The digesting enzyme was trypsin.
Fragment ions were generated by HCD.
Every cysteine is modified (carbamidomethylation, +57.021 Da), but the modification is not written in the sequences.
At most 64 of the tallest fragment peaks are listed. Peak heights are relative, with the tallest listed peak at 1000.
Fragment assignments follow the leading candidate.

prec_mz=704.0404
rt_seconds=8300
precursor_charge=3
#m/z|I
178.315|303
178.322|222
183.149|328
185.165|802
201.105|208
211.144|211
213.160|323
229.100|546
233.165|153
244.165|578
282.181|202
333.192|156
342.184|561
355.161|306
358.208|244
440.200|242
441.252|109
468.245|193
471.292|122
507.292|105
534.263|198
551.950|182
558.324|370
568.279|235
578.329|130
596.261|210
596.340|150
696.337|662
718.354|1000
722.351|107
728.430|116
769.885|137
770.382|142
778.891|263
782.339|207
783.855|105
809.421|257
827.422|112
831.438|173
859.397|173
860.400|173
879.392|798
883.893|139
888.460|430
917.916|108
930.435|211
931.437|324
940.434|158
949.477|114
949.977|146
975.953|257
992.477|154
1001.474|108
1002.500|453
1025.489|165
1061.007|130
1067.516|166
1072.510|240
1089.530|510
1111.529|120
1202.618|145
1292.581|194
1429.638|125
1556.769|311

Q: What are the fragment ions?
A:
mz,ion
244.17,y2
358.21,y3
471.29,y4
558.32,y5
718.35,y6
831.44,y7
888.46,y8
1002.50,y9
1089.53,y10
1202.62,y11
1556.77,y14
778.89,y14²⁺
949.48,y17²⁺
213.16,b2
441.25,b4
1072.51,y10-NH3
769.89,y14-H2O²⁺
770.38,y14-NH3²⁺
185.17,a2
342.18,internal IPM
355.16,internal PEQ
468.25,internal LPEQ
568.28,internal PMLPE
696.34,internal PMLPEQ
949.98,y17²⁺ isotope

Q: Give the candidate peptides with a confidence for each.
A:
  VIPMLPEQLSNGLCSLNPK, confident, 99%

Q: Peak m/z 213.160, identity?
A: m/z: 213.160 | Ion: b2 | Description: the first 2 residues (VI), charge 1+